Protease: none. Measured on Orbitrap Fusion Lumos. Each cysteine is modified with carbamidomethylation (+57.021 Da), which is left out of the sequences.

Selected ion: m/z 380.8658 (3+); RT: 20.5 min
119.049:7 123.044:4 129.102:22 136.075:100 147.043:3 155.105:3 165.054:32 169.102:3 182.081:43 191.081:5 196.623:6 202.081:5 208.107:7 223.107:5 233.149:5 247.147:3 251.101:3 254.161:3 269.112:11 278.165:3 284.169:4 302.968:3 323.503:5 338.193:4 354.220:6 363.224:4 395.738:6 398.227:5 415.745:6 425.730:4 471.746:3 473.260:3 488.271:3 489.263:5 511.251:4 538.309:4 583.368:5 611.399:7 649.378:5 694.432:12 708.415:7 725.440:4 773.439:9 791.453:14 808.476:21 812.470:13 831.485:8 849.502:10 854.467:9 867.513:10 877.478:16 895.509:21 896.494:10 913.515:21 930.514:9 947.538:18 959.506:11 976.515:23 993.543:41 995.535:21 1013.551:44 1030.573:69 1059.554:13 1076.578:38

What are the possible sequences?
M(+15.99)PRKTKNSY (high)

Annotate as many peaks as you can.
Y immonium: 136.075
y1+: 182.081
y8+: 993.543
y8-NH3+: 976.515
b7-CH4SO+: 808.476
b8-CH4SO+: 895.509
b6-CH4SO+: 694.432
y2+: 269.112
b8+: 959.506
y7+: 896.494
b7-H2O+: 854.467
internal PRKTK: 611.399
internal PRKTKN: 725.440
y4+: 511.251
y2-H2O+: 251.101
b8-NH3++: 471.746
y8-H2O++: 488.271

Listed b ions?
b8.

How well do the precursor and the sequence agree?
The error is -0.1 ppm relative to the theoretical m/z of 380.8659.

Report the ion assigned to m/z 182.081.
m/z 182.081: y1+, the last residue (Y), charge 1+.

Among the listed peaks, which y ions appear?
y1, y2, y4, y7 and y8.